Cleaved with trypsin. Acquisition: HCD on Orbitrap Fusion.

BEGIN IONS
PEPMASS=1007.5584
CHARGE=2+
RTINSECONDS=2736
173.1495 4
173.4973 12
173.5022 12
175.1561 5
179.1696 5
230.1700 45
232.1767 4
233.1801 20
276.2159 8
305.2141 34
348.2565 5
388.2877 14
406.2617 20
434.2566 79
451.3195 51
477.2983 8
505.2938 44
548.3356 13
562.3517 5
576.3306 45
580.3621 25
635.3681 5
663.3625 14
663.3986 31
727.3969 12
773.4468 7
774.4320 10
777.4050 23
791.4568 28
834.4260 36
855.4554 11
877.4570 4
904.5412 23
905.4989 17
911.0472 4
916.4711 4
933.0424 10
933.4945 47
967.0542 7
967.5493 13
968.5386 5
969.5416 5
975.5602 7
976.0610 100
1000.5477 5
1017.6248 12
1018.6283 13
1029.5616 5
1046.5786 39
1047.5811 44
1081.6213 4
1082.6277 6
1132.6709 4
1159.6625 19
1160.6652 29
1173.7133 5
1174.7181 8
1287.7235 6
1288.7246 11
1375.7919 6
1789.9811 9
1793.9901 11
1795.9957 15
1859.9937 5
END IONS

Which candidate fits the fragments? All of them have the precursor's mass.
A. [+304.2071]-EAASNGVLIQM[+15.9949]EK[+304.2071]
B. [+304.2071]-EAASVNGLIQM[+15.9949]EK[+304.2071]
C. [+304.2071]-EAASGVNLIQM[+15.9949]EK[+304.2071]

Answer: A

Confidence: confident, 99%
Fragment ions:
intact tag 305.21
a1 406.26
b1 434.26
y1 451.32
a2 477.30
b2 505.29
a3 548.34
y2-H2O 562.35
b3 576.33
y2 580.36
a4 635.37
b4 663.36
y3-CH4SO 663.40
y3 727.40
b5 777.41
y4-CH4SO 791.46
b6 834.43
y4 855.46
y5-CH4SO 904.54
a7 905.50
b7-NH3 916.47
b7 933.49
y5 968.54
y5 M+1 969.54
prec-CH4SO^2 975.56
y6-CH4SO 1017.62
y6-CH4SO M+1 1018.63
b8-NH3 1029.56
b8 1046.58
b8 M+1 1047.58
y6 1081.62
b9 1159.66
y8-CH4SO 1173.71
y8-CH4SO M+1 1174.72
b10 1287.72